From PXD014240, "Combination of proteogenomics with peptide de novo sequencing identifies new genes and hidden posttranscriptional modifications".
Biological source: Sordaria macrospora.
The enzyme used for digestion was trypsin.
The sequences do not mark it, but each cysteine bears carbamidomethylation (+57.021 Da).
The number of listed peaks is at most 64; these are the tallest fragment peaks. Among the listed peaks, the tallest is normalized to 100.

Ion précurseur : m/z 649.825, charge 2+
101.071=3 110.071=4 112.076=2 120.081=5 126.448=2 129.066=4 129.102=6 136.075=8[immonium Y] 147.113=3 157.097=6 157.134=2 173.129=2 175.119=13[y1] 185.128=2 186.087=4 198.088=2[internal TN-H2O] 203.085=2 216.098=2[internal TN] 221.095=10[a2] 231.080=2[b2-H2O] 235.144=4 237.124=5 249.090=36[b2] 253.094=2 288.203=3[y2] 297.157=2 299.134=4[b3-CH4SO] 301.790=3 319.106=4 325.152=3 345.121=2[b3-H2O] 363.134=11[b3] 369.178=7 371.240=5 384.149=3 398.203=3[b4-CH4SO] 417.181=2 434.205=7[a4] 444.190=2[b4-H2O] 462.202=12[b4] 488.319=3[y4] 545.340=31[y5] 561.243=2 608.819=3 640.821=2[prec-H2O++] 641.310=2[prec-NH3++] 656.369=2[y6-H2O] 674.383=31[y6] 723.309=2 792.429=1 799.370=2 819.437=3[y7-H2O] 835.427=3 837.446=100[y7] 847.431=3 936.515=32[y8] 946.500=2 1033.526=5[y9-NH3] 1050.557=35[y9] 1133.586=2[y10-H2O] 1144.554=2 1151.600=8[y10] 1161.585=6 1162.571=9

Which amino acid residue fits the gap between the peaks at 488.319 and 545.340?
The spacing of 57.021 matches glycine (G), whose residue mass is 57.021.

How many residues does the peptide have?
Number of residues: 11.

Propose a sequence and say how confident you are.
M(+15.99)TNVYEGSLIR
ID confidence: secure
Could also be: none close

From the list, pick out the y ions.
y1, y2, y4, y5, y6, y7, y8, y9 and y10.

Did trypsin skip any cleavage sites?
No.